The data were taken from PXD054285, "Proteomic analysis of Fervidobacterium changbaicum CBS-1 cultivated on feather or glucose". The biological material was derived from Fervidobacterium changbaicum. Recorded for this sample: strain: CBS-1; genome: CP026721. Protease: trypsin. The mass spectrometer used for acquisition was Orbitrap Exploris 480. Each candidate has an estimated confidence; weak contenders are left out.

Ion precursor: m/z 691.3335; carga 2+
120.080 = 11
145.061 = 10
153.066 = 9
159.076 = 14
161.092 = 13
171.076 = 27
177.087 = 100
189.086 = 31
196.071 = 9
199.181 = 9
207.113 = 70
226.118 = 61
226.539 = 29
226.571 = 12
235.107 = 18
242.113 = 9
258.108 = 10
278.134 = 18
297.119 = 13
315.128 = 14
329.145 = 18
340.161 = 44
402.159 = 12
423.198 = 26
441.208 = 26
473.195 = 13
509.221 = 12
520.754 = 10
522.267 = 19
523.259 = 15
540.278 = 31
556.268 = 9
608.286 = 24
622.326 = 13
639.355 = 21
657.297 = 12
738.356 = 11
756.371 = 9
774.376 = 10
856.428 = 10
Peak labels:
| m/z | ion |
|---|---|
| 199.181 | a2 |
Best hit: LLEDDYLGGSGSR
Est. probability: 30%
Not ruled out: LLEDDYIGGSGSR, probability 30%
Mass alone cannot separate the I and L versions.
Neutral mass: 1380.652 Da